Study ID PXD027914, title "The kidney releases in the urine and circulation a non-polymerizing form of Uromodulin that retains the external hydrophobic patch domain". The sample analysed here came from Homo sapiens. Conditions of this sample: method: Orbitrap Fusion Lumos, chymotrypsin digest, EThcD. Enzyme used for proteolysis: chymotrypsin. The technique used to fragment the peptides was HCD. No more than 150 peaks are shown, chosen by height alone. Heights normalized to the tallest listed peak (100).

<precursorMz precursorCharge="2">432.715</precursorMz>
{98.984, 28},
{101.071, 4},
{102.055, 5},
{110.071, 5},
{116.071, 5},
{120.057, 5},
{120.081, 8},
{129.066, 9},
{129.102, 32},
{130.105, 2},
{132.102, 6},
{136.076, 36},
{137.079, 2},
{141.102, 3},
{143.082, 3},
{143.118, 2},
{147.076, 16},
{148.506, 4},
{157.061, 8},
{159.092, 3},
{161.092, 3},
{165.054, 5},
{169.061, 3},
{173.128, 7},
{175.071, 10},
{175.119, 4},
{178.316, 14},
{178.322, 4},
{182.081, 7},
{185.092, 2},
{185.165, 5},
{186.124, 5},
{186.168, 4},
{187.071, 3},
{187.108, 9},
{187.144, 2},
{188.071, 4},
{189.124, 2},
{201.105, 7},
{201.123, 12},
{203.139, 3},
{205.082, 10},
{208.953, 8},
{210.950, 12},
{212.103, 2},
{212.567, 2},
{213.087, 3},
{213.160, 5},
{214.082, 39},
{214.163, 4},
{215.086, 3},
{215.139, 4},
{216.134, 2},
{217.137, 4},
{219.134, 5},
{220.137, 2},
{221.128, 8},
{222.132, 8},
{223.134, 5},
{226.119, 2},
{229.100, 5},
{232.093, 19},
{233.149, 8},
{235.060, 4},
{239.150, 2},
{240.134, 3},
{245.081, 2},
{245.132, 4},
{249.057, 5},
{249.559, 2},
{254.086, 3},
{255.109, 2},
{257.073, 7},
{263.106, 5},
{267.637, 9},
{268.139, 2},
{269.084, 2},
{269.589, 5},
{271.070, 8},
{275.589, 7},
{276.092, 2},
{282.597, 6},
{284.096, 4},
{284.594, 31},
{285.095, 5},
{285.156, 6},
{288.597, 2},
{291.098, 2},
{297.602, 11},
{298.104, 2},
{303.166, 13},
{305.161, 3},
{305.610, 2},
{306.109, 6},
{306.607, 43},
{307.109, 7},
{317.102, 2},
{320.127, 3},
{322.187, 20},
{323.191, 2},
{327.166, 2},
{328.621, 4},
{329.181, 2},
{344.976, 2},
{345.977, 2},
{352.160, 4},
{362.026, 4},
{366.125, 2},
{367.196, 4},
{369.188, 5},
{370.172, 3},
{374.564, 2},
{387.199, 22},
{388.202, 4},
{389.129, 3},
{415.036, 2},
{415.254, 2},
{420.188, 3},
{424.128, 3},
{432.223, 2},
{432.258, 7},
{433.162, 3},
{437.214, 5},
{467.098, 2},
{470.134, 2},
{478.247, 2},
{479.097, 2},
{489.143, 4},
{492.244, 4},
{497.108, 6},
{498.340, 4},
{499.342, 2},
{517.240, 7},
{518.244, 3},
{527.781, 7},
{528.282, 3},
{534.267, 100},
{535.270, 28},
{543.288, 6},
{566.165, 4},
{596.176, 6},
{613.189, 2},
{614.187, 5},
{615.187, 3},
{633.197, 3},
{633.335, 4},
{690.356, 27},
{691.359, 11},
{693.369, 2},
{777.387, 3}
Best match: SSGVPDRF, probability 99%
Modified residues: none
Molecular formula: C37H57N11O13
Taxon: Homo sapiens
Observed mass: 863.415 Da
Specificity: one end was not made by the enzyme
What each peak is:
y2	322.187
y3	437.214
y4	534.267
y4 2+	267.637
y5	633.335
y6	690.356
y7	777.387
b2	175.071
b3	232.093
y2-NH3	305.161
y3-NH3	420.188
y4-NH3	517.240
b2-H2O	157.061
b3-H2O	214.082
a2	147.076
int(PDR)	369.188
imm F	120.081
b3-H2O isotope	215.086
y4 2+ isotope	268.139
y2 isotope	323.191
y4-NH3 isotope	518.244
y4 isotope	535.270
y6 isotope	691.359